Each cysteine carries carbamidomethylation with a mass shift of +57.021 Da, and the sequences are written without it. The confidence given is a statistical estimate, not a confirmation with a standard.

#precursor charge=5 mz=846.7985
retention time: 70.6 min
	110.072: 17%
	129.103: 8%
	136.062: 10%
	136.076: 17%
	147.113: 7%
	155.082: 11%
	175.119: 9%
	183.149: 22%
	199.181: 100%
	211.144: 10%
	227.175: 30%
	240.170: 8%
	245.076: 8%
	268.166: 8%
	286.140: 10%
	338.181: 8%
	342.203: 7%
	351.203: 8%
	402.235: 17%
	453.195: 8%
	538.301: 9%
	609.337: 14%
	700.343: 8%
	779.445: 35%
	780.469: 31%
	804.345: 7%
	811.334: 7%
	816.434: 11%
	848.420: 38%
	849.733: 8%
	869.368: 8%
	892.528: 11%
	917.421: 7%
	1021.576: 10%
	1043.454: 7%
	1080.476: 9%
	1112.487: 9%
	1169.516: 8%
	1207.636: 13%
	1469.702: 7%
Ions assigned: 175.119 = y1 +R, 453.195 = y3 +M(+15.99)M, 811.334 = y13++, 917.421 = y15++ +VI, 1112.487 = y18++ +M(+15.99)QD, 849.733 = y21+++ +PII, 227.175 = b2 +II, 1080.476 = y18-CH4SO++, 199.181 = a2, 268.166 = GPI internal, 110.072 = imm. H, 136.076 = imm. Y
Peptide: IIGATAHYVNDNLDEGPIIM(+15.99)QDVIHVDHTYTAEDM(+15.99)MR
ID confidence: 30%
Also possible: IIGATAHYVNDNLDEGPIIM(+15.99)QDVIHVDHTYTAEDMM(+15.99)R (prob. 25%)
Neutral mass: 4228.956 Da

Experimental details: enzyme=trypsin. For these measurements the instrument was Q Exactive HF and fragmentation was done by HCD.